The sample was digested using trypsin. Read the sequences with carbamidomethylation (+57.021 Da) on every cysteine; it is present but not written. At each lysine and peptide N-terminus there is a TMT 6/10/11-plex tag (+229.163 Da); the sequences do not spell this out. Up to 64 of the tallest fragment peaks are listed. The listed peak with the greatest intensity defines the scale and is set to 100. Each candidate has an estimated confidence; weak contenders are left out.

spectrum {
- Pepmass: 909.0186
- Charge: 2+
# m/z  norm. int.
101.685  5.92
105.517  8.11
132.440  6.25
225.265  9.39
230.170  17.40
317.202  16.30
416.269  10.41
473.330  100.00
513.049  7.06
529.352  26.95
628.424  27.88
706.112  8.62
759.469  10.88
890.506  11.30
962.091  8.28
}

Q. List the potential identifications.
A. {"SVLVMMLEPDPK": 0.99}

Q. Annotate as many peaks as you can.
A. 473.330 y2, 628.424 b4, 529.352 b3, 230.170 whole tag, 317.202 b1, 890.506 b6, 759.469 b5, 416.269 b2

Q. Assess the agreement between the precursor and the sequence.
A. Theoretical m/z 909.0195; mass error -1.0 ppm.